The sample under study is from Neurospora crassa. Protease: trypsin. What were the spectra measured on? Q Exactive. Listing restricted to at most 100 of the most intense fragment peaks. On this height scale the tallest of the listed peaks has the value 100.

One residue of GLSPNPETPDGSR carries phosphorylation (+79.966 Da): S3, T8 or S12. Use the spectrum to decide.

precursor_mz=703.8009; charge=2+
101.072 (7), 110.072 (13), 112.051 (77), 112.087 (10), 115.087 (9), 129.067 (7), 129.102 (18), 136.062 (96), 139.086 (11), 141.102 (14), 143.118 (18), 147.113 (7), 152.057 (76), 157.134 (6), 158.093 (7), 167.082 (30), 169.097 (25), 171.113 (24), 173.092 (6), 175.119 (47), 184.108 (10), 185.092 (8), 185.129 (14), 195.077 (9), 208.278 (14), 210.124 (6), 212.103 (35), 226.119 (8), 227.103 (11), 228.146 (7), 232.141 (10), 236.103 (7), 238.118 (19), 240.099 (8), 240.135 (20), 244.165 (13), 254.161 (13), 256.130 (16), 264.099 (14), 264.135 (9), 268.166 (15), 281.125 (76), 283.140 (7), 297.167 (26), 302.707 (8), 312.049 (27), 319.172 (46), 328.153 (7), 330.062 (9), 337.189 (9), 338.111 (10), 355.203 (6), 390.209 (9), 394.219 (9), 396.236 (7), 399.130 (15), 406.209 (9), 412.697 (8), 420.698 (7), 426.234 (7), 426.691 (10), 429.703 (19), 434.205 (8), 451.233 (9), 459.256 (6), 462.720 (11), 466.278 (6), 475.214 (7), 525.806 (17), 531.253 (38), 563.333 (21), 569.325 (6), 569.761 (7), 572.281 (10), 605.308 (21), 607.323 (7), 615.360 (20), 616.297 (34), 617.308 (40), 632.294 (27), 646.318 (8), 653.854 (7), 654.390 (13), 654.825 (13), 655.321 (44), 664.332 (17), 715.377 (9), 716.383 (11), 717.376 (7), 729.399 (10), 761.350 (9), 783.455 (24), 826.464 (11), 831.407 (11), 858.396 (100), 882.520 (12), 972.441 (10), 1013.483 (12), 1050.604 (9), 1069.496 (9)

The site that agrees with y8^2 at 429.703, y6 at 632.294 and y8 at 858.396 is S3 and not T8. A modification at S3 accounts for y3 at 319.172, y5 at 531.253 and y8 at 858.396, whereas one at S12 does not. The peptide is GLS[Phospho]PNPETPDGSR, with the modification on S3.

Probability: 0.99
Annotation: 175.119 -> y1 | 319.172 -> y3 | 434.205 -> y4 | 531.253 -> y5 | 632.294 -> y6 | 761.350 -> y7 | 858.396 -> y8 | 429.703 -> y8^2 | 972.441 -> y9 | 1069.496 -> y10 | 171.113 -> b2 | 338.111 -> b3 | 158.093 -> y1-NH3 | 420.698 -> y8-H2O^2 | 569.761 -> y11-H3PO4^2 | 240.135 -> b3-H3PO4 | 337.189 -> b4-H3PO4 | 451.233 -> b5-H3PO4 | 143.118 -> a2 | 328.153 -> internal-PET | 112.087 -> immonium R-NH3